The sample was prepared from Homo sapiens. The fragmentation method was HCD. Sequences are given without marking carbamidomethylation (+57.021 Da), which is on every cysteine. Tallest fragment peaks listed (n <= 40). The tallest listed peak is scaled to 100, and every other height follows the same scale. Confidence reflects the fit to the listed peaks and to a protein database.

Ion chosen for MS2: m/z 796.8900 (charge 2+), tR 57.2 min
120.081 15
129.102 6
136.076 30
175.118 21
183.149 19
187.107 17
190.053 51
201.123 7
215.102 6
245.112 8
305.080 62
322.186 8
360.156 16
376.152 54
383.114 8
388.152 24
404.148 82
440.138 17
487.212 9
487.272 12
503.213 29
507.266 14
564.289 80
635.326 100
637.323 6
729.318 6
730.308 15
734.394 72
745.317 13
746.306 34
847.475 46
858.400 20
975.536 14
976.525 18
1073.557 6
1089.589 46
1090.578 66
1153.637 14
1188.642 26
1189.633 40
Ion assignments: imm. F = 120.081, y1+ = 175.118, internal-DV-CO = 187.107, internal-DV = 215.102, y2+ = 322.186, y4+ = 507.266, y5+ = 564.289, y6+ = 635.326, y7+ = 734.394, b6+ = 746.306, y8+ = 847.475, y9+ = 975.536, y10+ = 1089.589, y11+ = 1188.642
Potential peptides: {"(carb)-M(ox)DVVNQLVAGGQFR": "90%"}
Chemical formula: C67H109N21O22S | Monoisotopic mass: 1591.7777 Da | Share of listed intensity explained: 44% | From protein: Synaptophysin (SYP, P08247) | Protein positions: 7-20